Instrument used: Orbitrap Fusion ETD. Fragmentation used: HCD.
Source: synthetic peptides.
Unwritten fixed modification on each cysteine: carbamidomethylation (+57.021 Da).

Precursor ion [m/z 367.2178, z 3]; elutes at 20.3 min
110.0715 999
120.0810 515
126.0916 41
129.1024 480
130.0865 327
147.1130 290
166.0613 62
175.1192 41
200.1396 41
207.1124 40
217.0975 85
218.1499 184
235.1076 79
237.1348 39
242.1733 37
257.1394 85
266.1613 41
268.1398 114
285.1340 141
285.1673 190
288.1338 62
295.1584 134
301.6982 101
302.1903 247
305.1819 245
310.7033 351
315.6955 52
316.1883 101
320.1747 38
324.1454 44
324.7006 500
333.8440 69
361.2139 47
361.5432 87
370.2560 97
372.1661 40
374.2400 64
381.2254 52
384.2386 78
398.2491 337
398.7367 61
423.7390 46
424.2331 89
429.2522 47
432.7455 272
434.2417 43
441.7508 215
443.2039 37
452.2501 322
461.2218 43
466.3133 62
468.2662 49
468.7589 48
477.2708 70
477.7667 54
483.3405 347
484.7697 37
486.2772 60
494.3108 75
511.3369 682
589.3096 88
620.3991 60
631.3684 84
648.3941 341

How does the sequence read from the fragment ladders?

Precursor record: m/z 367.2178 | charge 3+ | neutral mass 1098.632 Da.

y series, C-terminal residue first, counted from water plus a proton (19.018):
y1 147.1130: +128.0952 = K
y2 218.1499: +71.0369 = A
y3 305.1819: +87.0320 = S
y4 452.2501: +147.0682 = F
y5 589.3096: +137.0595 = H
Last y ion to whole peptide (MH+): 510.33 = a gap, left open

From a start of one proton (1.007), the b ions read from the N-terminal end:
b2 285.1673: +284.1600 = a gap that could be Q + R
b3 398.2491: +113.0818 = L/I
b4 511.3369: +113.0878 = L/I
b5 648.3941: +137.0572 = H

The steps fix <284.1600>LLHFSAK, where a mass stands for residues that they leave open. L = Leu or Ile.

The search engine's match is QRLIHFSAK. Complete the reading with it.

QR accounts for the 284.1600 gap (calc. 284.160).
Total: 1098.630 Da calculated, 1098.632 Da from the precursor.

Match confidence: very high, 99%
Fragment matches: 110.0715 = imm(H), 120.0810 = imm(F), 129.1024 = y1-H2O+, 130.0865 = y1-NH3+, 147.1130 = y1+, 200.1396 = y2-H2O+, 207.1124 = internal-FS-CO, 217.0975 = internal-FS-H2O, 218.1499 = y2+, 235.1076 = internal-FS, 257.1394 = internal-HF-CO, 268.1398 = b2-NH3+, 285.1340 = internal-HF, 285.1673 = b2+, 295.1584 = y5++, 305.1819 = y3+, 315.6955 = b5-H2O++, 316.1883 = b5-NH3++, 324.7006 = b5++, 361.2139 = precursor-H2O+++, 361.5432 = precursor-NH3+++, 370.2560 = a3+, 372.1661 = internal-HFS, 381.2254 = b3-NH3+, 398.2491 = b3+, 432.7455 = b7-H2O++, 434.2417 = y4-H2O+, 441.7508 = b7++, 443.2039 = internal-HFSA, 452.2501 = y4+, 468.2662 = b8-H2O++, 468.7589 = b8-NH3++, 477.2708 = b8++, 477.7667 = b8++ isotope, 483.3405 = a4+, 494.3108 = b4-NH3+, 511.3369 = b4+, 589.3096 = y5+, 620.3991 = a5+, 631.3684 = b5-NH3+, 648.3941 = b5+